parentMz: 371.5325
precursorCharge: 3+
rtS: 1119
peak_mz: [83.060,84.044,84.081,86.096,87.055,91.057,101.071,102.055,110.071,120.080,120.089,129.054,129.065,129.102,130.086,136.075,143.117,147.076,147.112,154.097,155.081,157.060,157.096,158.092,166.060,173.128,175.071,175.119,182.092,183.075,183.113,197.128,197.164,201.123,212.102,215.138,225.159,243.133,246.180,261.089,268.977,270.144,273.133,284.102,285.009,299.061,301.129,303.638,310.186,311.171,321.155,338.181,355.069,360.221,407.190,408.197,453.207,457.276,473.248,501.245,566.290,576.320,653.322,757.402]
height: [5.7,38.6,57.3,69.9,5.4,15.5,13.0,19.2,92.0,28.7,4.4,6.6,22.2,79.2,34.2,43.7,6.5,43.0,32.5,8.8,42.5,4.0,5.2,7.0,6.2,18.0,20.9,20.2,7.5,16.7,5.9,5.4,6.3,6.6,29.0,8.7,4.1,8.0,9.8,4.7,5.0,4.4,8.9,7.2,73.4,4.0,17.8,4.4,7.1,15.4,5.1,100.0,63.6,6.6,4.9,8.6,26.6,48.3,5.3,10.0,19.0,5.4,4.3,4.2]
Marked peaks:
84.044: immonium Q-17
84.081: immonium K-17
87.055: immonium N
101.071: a1
110.071: immonium H
129.102: y1-18
130.086: y1-17
136.075: immonium Y
147.112: y1
182.092: b2-18
183.075: b2-17
246.180: y2
311.171: internal PNV
338.181: b4-18
360.221: y3
457.276: y4
501.245: b5-18
757.402: y6
First choice: QAGVYHPNVK (99%)
PTMs: none
Molecular formula: C50H77N15O14
Monoisotopic mass: 1111.5774 Da
Explained intensity: 46%
Bond coverage: 5 of 9
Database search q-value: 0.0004
Species: Homo sapiens
Order not shown by the fragments: Q1-V4, Y5-H6

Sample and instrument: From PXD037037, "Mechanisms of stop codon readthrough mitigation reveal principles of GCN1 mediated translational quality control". Species listed for the study: Caenorhabditis elegans and Homo sapiens. Proteins were digested with trypsin. The instrument was Q Exactive HF, and the fragmentation method was HCD.